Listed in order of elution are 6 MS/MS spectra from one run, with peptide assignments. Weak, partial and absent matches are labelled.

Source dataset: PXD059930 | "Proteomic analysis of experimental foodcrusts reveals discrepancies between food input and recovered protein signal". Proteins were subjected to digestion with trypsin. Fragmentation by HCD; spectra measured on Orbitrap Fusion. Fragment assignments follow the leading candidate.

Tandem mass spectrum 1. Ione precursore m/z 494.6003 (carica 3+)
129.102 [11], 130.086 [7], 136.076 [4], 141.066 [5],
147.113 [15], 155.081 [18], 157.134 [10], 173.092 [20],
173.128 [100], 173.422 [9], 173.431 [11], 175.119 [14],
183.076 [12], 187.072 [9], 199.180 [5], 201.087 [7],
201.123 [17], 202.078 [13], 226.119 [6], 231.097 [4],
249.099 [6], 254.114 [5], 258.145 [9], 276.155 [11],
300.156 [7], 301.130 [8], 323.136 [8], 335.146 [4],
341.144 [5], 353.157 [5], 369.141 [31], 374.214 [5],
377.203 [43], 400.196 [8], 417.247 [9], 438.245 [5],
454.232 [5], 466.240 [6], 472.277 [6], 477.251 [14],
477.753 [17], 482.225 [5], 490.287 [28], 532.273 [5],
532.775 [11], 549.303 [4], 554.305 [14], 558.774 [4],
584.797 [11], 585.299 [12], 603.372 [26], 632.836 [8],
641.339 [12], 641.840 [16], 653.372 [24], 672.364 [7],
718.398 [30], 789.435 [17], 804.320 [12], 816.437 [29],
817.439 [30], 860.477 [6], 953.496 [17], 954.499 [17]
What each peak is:
m/z 175.119: y1 +R
m/z 417.247: y3 +LE
m/z 554.305: y4 +H
m/z 653.372: y5 +V
m/z 816.437: y6 +Y
m/z 953.496: y7 +H
m/z 477.251: y7++
m/z 584.797: y9++ +SQ
m/z 641.339: y10++ +L
m/z 201.123: b2 +SI
m/z 532.273: y8-H2O++
m/z 173.128: a2
m/z 335.146: internal SQH-H2O
m/z 353.157: internal SQH
m/z 400.196: internal HYV
m/z 466.240: internal LSQH
m/z 136.076: imm(Y)
m/z 585.299: y9++ iso1
m/z 641.840: y10++ iso1
m/z 817.439: y6 iso1
m/z 954.499: y7 iso1
Best hit: SILSQHYVHLER
Confidence: 99%
Chemical formula: C66H104N20O19
Measured neutral mass: 1480.779 Da

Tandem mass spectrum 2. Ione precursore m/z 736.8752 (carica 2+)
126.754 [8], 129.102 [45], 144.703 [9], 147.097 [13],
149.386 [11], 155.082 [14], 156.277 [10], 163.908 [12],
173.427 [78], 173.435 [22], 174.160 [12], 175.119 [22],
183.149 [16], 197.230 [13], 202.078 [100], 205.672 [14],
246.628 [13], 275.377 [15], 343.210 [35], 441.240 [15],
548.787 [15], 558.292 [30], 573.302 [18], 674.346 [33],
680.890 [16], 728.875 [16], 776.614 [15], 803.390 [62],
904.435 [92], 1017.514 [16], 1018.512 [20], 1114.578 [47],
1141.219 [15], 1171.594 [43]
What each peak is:
m/z 175.119: y1 +R
m/z 343.210: y3 +PA
m/z 573.302: y5 +TE
m/z 674.346: y6 +T
m/z 803.390: y7 +E
m/z 904.435: y8 +T
m/z 1017.514: y9 +L
m/z 1114.578: y10 +P
m/z 1171.594: y11 +G
m/z 548.787: y10-H2O++
m/z 155.082: internal GP
m/z 1018.512: y9 iso1
Best hit: LGMGPLTETTEPAR
Confidence: 99%
Chemical formula: C62H105N17O22S
Source protein: Titin (LOC106582275, A0A1S3NZ45)
Protein positions: 9766-9779
Measured neutral mass: 1471.736 Da

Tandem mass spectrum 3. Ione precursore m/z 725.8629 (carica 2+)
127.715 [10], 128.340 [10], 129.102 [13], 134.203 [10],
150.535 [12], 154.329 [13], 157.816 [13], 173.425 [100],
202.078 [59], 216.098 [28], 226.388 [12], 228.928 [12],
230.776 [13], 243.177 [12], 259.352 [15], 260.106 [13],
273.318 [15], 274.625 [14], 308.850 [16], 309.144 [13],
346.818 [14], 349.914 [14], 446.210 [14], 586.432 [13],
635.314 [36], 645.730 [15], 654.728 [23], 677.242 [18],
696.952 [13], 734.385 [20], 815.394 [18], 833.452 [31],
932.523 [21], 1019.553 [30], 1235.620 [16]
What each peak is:
m/z 635.314: y6
m/z 734.385: y7 +V
m/z 833.452: y8 +V
m/z 932.523: y9 +V
m/z 1019.553: y10 +S
m/z 1235.620: y12 +DT
m/z 216.098: b2 +NT
m/z 129.102: y1-H2O
Best hit: NTDTSVVVSWGASK
Confidence: 90%
Chemical formula: C62H99N17O23
Source protein: Myomesin 1a (Skelemin) (myom1a, A0ABM3EGU9)
Protein positions: 650-663
Measured neutral mass: 1449.711 Da

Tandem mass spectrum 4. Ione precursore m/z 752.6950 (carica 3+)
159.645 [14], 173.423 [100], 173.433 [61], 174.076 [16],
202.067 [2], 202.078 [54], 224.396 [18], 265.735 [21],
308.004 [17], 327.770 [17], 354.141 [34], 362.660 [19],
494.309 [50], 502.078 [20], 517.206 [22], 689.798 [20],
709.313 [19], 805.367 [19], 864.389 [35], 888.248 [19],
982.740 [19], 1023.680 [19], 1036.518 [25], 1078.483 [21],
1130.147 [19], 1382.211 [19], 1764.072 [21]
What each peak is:
m/z 494.309: y4
m/z 1036.518: y8
m/z 354.141: b3 +SEH
m/z 517.206: b4 +Y
m/z 864.389: b7 +LAY
m/z 1078.483: b9 +VD
Best hit: SEHYLAYVDAAEEFHPHIK
Confidence: 90%
Chemical formula: C104H146N26O31
Measured neutral mass: 2255.063 Da

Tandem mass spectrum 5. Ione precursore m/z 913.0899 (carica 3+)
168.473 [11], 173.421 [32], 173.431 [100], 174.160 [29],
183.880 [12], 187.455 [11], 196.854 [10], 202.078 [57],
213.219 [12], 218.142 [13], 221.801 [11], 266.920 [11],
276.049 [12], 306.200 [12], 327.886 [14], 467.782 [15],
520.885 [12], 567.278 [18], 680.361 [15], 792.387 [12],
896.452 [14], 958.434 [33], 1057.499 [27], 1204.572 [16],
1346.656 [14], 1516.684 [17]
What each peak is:
m/z 567.278: y4
m/z 680.361: y5 +I
m/z 958.434: b11
m/z 1057.499: b12 +V
m/z 1204.572: b13 +F
Best hit: RGAAAEGGSSNVFSM(ox)FEQSQIQEYK
Confidence: 60%
Measured neutral mass: 2736.248 Da

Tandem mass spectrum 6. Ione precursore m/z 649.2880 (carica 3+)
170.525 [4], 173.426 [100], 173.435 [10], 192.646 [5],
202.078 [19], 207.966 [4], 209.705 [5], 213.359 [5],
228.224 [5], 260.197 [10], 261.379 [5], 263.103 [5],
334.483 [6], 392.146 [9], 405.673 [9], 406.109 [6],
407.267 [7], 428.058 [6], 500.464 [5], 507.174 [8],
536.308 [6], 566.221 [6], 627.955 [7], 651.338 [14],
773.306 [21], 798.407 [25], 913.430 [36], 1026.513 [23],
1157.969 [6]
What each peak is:
m/z 260.197: y2 +LK
m/z 407.267: y3 +F
m/z 536.308: y4 +E
m/z 651.338: y5 +D
m/z 798.407: y6 +F
m/z 913.430: y7 +D
m/z 1026.513: y8 +L
m/z 773.306: b8
m/z 566.221: b11-NH3++
m/z 627.955: precursor-CH4SO+++
m/z 392.146: internal FDE
m/z 507.174: internal DFDE
Best hit: DGDKNADGM(ox)LDFDEFLK
Confidence: 99%
Chemical formula: C83H124N20O32S
Measured neutral mass: 1944.842 Da